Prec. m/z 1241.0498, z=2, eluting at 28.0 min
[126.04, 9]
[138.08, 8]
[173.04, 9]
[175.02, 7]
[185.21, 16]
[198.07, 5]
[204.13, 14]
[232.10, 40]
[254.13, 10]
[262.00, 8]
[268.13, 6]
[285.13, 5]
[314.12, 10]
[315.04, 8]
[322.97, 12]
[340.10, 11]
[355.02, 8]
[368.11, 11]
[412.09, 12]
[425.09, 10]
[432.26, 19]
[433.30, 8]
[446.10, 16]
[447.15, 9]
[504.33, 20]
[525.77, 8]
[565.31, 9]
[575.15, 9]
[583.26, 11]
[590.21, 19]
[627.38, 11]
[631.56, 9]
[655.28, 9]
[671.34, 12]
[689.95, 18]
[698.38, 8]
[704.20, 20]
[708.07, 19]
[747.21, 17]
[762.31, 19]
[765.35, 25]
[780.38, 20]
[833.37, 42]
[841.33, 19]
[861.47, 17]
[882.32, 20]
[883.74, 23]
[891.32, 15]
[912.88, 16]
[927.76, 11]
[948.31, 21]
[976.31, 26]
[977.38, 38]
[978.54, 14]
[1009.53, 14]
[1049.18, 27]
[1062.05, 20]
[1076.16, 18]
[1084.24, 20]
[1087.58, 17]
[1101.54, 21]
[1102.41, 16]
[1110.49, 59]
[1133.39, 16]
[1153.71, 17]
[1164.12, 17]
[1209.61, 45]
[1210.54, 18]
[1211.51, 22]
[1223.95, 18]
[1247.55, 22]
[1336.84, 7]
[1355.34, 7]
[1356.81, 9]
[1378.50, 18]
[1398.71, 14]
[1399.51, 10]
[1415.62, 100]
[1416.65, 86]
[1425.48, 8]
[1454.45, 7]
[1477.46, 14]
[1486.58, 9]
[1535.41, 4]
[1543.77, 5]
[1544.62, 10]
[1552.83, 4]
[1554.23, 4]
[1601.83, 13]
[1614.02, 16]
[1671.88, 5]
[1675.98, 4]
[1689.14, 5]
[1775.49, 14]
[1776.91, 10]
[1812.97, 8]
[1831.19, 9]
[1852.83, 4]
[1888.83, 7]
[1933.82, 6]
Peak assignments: y2 232.10; y4 432.26; y6 590.21; y8 704.20; y9 833.37; y10 948.31; y12 1133.39; y14 1247.55; y16 1415.62; y17 1486.58; y18 1543.77; y22 1888.83; y24++ 1062.05; y25++ 1110.49; b3 262.00; b5 446.10; b6-H2O 575.15; b11-H2O 977.38; a6 565.31; y4 isotope 433.30; b11-H2O isotope 978.54; y16 isotope 1416.65
Assignment: SSSPSFNSSGGAPAGGGQDEGGSASLGR [very high]
Formula: C98H153N33O43 | Monoisotopic mass: 2480.0800 Da | Error: +2.0 ppm | Matched intensity: 37% | Cleavages seen: 15 of 27 | Protein match: PDZ domain-containing protein 2 (Pdzd2, E9Q1M1) | Order not shown by the fragments: N7-G10, P13-A14, G17-Q18, S23-A24, S25-L26, G27-R28

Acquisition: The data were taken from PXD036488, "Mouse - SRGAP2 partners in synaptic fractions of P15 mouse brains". Source organism: Mus musculus. Sample conditions: strain: Swiss; material: brain synaptic membrane fraction; time: postnatal day 15; extract: co-immunoprecipitation, on-bead tryptic digest. The peptides come from proteins digested with trypsin. Instrument: Orbitrap Fusion (fragmentation by HCD). Fragment masses are of low resolution, good to about 0.5 m/z.